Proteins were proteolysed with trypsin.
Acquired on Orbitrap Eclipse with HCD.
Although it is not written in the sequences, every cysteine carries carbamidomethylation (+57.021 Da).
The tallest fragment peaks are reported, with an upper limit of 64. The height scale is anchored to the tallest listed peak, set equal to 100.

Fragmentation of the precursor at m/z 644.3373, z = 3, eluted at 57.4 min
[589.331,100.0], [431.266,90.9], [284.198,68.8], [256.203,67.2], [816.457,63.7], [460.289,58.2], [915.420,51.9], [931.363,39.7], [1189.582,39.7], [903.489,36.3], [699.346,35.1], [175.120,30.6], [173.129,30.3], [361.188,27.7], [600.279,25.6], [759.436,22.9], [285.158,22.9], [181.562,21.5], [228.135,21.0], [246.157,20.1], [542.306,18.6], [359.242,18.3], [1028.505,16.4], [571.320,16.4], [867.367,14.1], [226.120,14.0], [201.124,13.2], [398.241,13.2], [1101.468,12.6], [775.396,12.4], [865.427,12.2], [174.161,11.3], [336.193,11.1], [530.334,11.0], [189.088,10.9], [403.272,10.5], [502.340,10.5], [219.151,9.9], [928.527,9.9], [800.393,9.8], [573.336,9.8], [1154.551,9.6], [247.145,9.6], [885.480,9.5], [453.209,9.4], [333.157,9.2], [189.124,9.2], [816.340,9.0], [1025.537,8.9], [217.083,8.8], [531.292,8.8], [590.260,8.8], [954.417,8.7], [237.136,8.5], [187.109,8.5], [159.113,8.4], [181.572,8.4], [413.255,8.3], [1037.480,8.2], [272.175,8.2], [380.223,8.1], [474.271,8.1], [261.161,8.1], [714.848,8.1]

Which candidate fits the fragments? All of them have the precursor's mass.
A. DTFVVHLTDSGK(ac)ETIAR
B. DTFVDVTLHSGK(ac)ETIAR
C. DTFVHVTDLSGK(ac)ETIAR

C fits best.

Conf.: 99%
Identified fragments: {"175.120": "y1", "246.157": "y2", "359.242": "y3", "460.289": "y4", "589.331": "y5", "759.436": "y6", "380.223": "y6 2+", "816.457": "y7", "903.489": "y8", "217.083": "b2", "600.279": "b5", "699.346": "b6", "800.393": "b7", "915.420": "b8", "1028.505": "b9", "571.320": "y5-H2O", "885.480": "y8-H2O", "1154.551": "b11-H2O", "189.088": "a2", "173.129": "int(VT-CO)", "201.124": "int(VT)", "219.151": "int(FV-CO)", "228.135": "int(GK(ac))", "237.136": "int(VH)", "247.145": "int(FV)", "453.209": "int(HVTD)"}